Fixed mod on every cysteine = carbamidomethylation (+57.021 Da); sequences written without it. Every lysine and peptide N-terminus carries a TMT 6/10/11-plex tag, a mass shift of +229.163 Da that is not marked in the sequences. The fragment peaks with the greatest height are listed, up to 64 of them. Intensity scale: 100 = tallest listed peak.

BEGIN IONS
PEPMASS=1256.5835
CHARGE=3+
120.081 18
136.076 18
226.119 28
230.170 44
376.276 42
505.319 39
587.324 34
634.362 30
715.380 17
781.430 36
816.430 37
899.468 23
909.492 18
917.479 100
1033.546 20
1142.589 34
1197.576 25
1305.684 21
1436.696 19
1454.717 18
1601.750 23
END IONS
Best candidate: ELDQTTPQYMENMEQVFEQCQQFEEK (prob. 99%)
Molecular formula: C156[13C]8H249N37[15N]2O56S3; Calculated monoisotopic mass: 3766.7207 Da; Mass error: +2.1 ppm; Matched intensity: 91%; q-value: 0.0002; Organism: Rattus norvegicus; Measured neutral mass: 3766.729 Da
Peak identities:
  917.479 b6
  230.170 whole tag
  376.276 y1
  505.319 y2
  816.430 b5
  781.430 y4
  587.324 b3
  1142.589 b8
  634.362 y3
  226.119 internal-PQ
  1197.576 y7
  899.468 b6-H2O
  1601.750 y10
  1436.696 b10
  120.081 imm. F
  909.492 y5
  136.076 imm. Y
  715.380 b4

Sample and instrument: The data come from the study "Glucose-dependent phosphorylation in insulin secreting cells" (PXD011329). Organism(s): Rattus norvegicus. Recorded for this sample: strain: INS-1E; material: cell lysate; medium: Krebs-Ringer bicarbonate HEPES buffer; extract: TiO2 phosphopeptide-enriched; multiplexed conditions: high glucose 16.7 mM and low glucose 2.5 mM at 5, 30 and 60 min. Proteolytic enzyme: trypsin. Acquisition instrument: LTQ Orbitrap Elite.